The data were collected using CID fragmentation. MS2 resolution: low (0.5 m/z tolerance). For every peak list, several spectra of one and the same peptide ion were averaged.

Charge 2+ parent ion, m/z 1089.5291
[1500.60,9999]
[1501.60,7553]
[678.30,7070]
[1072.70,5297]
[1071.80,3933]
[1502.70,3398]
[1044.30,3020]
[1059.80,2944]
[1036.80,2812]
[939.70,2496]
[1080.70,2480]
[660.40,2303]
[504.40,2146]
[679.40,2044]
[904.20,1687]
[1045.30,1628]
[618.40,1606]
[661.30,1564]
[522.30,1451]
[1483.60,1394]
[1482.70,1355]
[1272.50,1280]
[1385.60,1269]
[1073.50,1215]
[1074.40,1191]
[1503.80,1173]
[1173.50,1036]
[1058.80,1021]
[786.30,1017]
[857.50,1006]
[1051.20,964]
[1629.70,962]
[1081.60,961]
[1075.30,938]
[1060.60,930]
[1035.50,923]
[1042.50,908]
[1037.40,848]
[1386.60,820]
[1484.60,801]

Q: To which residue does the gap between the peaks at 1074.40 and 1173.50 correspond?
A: The spacing of 99.10 matches valine (V), whose residue mass is 99.07.

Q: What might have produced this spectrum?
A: YHAGSAAQAGC[Carbamidomethyl]VVLDEAFRR
Estimated confidence: 99%

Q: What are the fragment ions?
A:
678.30 y5
904.20 y17 2+
939.70 y18 2+
786.30 b8
857.50 b9
1074.40 b11
1173.50 b12
1272.50 b13
1385.60 b14
1500.60 b15
1629.70 b16
660.40 y5-H2O
1482.70 b15-H2O
1483.60 b15-NH3
1080.70 p-H2O 2+
679.40 y5 isotope
1075.30 b11 isotope
1386.60 b14 isotope
1484.60 b15-NH3 isotope
1501.60 b15 isotope

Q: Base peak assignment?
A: The peak at m/z 1500.60 is b15: the first 15 residues (YHAGSAAQAGCVVLD), charge 1+.

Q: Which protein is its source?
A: Beta-hexosaminidase subunit alpha (Hexa, Q641X3), residues 48 to 67.